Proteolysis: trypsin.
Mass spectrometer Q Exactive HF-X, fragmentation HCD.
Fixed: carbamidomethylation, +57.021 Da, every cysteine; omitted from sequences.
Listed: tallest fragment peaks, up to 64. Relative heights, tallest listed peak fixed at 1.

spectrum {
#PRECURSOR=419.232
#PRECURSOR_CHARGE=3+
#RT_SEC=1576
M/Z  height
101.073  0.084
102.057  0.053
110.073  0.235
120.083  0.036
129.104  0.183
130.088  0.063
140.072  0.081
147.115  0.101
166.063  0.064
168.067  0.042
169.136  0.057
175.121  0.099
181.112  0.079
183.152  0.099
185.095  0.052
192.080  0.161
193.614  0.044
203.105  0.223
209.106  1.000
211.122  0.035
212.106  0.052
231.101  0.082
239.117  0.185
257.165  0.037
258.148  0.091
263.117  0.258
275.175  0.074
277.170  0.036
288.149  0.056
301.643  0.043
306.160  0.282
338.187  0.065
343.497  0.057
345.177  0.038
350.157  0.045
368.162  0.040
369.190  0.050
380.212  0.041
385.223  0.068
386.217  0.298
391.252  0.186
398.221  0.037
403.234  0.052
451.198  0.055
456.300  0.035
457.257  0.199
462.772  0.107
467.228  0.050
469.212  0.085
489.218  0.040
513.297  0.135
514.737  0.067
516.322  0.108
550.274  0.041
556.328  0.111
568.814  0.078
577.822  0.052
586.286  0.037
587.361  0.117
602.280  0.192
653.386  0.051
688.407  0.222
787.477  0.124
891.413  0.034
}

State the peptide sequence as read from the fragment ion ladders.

Precursor at m/z 419.232 and 3+, hence neutral mass 1254.674 Da.

In the y series, reading runs from the C-terminus and begins at water plus a proton (19.018):
y1 147.115: +128.097 = K
y2 275.175: +128.060 = Q
y3 403.234: +128.059 = Q
y4 516.322: +113.088 = L/I
y5 587.361: +71.039 = A
y6 688.407: +101.046 = T
y7 787.477: +99.070 = V
Remaining mass between the last y ion and MH+: 468.20 = a gap that this step does not resolve

b ions, from the N-terminus, starting at a proton (1.007):
b2 231.101: +230.094 = a gap that fits E + T, or M + V (order open)
b4 469.212: +238.111 = a gap that fits H + T (order open)

From these steps alone: (230.094 Da)(238.111 Da)VTALQQK. L stands for leucine or isoleucine, which have the same mass.

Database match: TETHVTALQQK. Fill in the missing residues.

- TE: calculated 230.090, observed 230.094
- TH: calculated 238.107, observed 238.111
Total: 1254.657 Da calculated, 1254.674 Da from the precursor.

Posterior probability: 99%
Fragment ions:
ion	m/z
imm(Q)	101.073
imm(E)	102.057
imm(H)	110.073
y1-18	129.104
y1-17	130.088
y1	147.115
a2	203.105
b2	231.101
y2-18	257.165
y2-17	258.148
y2	275.175
THV internal	338.187
ETH internal	368.162
y3-18	385.223
y3	403.234
b4-18	451.198
y8^2	462.772
ETHV internal	467.228
b4	469.212
y9^2	513.297
y4	516.322
b5-18	550.274
y10-18^2	568.814
y10^2	577.822
y5	587.361
y6	688.407
y7	787.477
Probably mixed in: RPGSM(+15.99)GPVAPNR [z=3] - y1 175.121, y3 386.217, b4 398.221, y4 457.257, y5 556.328, b6 602.280, y6 653.386